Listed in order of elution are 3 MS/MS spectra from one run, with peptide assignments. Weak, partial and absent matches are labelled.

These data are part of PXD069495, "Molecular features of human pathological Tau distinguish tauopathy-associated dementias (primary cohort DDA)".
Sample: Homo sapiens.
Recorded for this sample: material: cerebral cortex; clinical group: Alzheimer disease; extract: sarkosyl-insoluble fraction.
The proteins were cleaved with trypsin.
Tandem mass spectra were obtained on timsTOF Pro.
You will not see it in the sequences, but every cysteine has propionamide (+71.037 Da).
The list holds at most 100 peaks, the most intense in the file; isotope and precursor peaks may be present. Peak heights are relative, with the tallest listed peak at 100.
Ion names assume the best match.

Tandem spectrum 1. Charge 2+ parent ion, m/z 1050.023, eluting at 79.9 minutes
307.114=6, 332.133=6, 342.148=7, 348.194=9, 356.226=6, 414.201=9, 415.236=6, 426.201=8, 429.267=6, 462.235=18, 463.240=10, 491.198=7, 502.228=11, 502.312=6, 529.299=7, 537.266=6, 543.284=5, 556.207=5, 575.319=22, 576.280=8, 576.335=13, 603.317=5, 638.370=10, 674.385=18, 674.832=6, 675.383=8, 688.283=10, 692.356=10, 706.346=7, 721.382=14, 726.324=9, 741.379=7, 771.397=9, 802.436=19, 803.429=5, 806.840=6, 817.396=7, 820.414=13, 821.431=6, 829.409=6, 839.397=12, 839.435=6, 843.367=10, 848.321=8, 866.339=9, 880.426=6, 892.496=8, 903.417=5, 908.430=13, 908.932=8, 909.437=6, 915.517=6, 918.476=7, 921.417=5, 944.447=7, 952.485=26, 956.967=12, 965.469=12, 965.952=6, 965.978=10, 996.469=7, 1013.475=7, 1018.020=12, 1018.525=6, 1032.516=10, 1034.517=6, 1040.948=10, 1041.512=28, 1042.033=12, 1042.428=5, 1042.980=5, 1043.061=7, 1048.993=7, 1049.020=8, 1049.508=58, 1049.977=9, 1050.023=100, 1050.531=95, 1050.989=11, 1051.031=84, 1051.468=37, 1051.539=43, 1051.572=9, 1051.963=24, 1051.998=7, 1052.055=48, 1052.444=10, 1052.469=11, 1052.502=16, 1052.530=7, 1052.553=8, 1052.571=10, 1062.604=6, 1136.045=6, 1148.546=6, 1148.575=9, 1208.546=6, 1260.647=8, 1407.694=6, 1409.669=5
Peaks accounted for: y3 at 462.235 | y4 at 575.319 | y5 at 674.385 | y6 at 803.429 | y10 at 1260.647 | y11 at 1407.694 | y15²⁺ at 908.430 | b6 at 529.299 | b7 at 692.356 | b8 at 839.397 | b9 at 952.485 | prec-CH4SO²⁺ at 1018.020 | prec-NH3²⁺ at 1041.512 | prec²⁺ at 1050.023 | y3+i at 463.240 | y5+i at 675.383 | y15²⁺+i at 908.932 | y15²⁺+2i at 909.437 | prec-CH4SO²⁺+i at 1018.525 | prec²⁺+i at 1050.531 | prec²⁺+2i at 1051.031 | prec²⁺+3i at 1051.539
Sequence: AVIGSTYM(+15.99)LTQDEVLWEK (99%)
Explained intensity: 42%

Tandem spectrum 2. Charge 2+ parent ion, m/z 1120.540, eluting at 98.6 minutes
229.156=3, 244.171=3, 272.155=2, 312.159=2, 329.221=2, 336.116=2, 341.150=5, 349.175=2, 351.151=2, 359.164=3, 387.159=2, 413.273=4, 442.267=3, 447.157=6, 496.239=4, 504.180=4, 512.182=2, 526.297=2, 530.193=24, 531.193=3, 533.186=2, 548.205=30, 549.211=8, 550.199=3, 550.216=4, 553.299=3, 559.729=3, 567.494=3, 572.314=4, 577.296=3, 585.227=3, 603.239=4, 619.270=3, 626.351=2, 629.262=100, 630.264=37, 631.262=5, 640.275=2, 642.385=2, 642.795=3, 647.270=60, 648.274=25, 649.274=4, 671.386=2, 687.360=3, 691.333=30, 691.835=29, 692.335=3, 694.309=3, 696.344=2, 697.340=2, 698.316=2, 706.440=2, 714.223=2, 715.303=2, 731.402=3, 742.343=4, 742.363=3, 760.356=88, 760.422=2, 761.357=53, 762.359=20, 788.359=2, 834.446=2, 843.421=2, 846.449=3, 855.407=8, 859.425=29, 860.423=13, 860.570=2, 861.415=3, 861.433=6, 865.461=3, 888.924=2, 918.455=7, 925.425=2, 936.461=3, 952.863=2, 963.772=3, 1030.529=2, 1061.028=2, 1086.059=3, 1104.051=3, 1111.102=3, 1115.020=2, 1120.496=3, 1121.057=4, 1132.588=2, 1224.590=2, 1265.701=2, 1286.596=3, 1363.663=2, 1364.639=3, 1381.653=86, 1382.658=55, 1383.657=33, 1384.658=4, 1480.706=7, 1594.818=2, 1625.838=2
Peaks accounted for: y7 at 918.455 | y11²⁺ at 642.795 | y12 at 1381.653 | y12²⁺ at 691.333 | y13 at 1480.706 | b3 at 447.157 | b4 at 548.205 | b5 at 647.270 | b6 at 760.356 | b7 at 859.425 | y12-H2O at 1363.663 | y12-NH3 at 1364.639 | b4-H2O at 530.193 | b5-H2O at 629.262 | b6-H2O at 742.343 | int. QTVL at 442.267 | b4-H2O+i at 531.193 | b4+i at 549.211 | b4+2i at 550.216 | b5-H2O+i at 630.264 | b5-H2O+2i at 631.262 | b5+i at 648.274 | b5+2i at 649.274 | y12²⁺+i at 691.835 | y12²⁺+2i at 692.335 | b6+i at 761.357 | b6+2i at 762.359 | b7+i at 860.423 | b7+2i at 861.433 | y12+i at 1382.658 | y12+2i at 1383.657 | y12+3i at 1384.658
Sequence: (+42.01)-M(+15.99)EQTVLVPPGPDSFNFFTR (90%)
Explained intensity: 81%

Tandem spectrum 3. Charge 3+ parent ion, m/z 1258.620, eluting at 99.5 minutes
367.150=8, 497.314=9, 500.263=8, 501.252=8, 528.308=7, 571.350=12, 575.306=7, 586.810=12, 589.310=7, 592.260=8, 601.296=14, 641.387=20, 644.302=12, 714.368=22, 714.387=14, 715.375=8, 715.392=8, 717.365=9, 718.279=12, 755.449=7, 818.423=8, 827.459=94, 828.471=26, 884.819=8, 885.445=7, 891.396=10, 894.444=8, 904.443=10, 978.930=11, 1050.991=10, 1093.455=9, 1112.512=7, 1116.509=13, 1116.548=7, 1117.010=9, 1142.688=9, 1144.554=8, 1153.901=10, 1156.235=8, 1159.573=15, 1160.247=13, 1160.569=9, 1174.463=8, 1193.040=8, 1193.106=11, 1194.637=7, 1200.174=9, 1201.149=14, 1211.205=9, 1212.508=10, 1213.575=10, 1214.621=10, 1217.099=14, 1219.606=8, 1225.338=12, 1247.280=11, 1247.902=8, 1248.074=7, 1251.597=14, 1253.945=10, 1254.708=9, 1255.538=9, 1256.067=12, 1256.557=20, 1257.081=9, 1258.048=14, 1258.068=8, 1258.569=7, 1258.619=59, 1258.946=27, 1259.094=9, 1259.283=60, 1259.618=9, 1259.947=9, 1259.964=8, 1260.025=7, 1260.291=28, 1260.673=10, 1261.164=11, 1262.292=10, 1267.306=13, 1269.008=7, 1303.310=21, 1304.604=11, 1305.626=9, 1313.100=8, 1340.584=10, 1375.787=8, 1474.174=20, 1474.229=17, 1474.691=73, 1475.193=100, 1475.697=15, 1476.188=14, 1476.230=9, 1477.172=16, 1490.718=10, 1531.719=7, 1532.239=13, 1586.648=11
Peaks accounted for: y9 at 885.445 | y12²⁺ at 586.810 | y27²⁺ at 1474.174 | b5 at 601.296 | b6 at 714.387 | b7 at 827.459 | prec³⁺ at 1258.619 | b6+i at 715.392 | prec³⁺+i at 1258.946 | prec³⁺+2i at 1259.283 | prec³⁺+3i at 1259.618
Sequence: LWAETLLPEDCLLGEQICETTTSSIASSLSHAGR (60%) / another sequence or form (40%)